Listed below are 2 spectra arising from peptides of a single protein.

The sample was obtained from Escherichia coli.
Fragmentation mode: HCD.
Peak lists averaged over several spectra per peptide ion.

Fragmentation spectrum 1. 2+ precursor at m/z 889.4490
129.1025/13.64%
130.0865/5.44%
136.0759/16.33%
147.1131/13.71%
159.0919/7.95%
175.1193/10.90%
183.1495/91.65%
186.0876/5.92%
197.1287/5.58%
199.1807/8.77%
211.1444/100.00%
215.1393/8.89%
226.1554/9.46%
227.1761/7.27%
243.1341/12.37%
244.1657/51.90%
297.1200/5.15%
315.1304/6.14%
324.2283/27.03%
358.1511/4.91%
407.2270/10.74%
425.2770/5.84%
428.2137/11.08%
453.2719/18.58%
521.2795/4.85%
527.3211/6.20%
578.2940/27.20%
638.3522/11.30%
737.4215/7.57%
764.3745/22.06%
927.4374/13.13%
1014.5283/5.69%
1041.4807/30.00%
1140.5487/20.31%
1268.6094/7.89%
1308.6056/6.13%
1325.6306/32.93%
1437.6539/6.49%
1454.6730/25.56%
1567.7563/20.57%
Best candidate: PLLEGQVNYWGNYPK, 99%
What each peak is: {"129.10": "y1-H2O", "130.09": "y1-NH3", "136.08": "imm. Y", "147.11": "y1", "159.09": "imm. W", "183.15": "a2", "186.09": "int. GQ", "199.18": "int. LL-CO", "211.14": "b2", "215.14": "int. LE-CO", "226.16": "y2-H2O", "227.18": "int. LL", "243.13": "int. LE", "244.17": "y2", "297.12": "int. EGQ-H2O", "315.13": "int. EGQ", "324.23": "b3", "358.15": "int. WGN", "407.23": "y3", "425.28": "a4", "428.21": "int. LEGQ", "453.27": "b4", "578.29": "y5", "638.35": "b6", "737.42": "b7", "764.37": "y6", "927.44": "y7", "1014.53": "b9", "1041.48": "y8", "1140.55": "y9", "1268.61": "y10", "1308.61": "y11-NH3", "1325.63": "y11", "1437.65": "y12-NH3", "1454.67": "y12", "1567.76": "y13"}

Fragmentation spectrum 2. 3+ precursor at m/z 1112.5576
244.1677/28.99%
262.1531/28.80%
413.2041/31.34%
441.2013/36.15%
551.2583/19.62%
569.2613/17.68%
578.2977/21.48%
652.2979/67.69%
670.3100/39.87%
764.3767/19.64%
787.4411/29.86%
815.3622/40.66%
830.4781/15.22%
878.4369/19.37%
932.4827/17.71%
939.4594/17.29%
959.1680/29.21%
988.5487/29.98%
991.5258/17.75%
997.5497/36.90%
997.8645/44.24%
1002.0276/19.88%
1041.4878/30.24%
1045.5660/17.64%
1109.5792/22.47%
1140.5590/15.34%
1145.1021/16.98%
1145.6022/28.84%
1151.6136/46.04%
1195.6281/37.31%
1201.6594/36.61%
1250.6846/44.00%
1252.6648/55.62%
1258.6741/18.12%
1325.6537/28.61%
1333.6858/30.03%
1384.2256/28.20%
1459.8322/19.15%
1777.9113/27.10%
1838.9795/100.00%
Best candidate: Q[Gln->pyro-Glu]TDLQTYLTANTPKPLLEGQVNYWGNYPK, 99%
What each peak is: {"244.17": "y2", "413.20": "a4", "441.20": "b4", "551.26": "b5-H2O", "569.26": "b5", "578.30": "y5", "652.30": "b6-H2O", "670.31": "b6", "764.38": "y6", "815.36": "b7-H2O", "1002.03": "y17++", "1041.49": "y8", "1109.58": "y19++", "1140.56": "y9", "1145.10": "y20++", "1145.60": "y20++ iso1", "1195.63": "y21++", "1325.65": "y11", "1333.69": "y23++", "1384.23": "y24++", "1777.91": "y15"}

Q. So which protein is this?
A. Formate dehydrogenase-O major subunit (fdoG, P32176).

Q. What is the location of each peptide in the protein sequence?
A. QTDLQTYLTANTPKPLLEGQVNYWGNYPK (475-503), PLLEGQVNYWGNYPK (489-503).

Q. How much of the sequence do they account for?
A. Residues covered: 29; residues in the protein: 1016; coverage: 3%.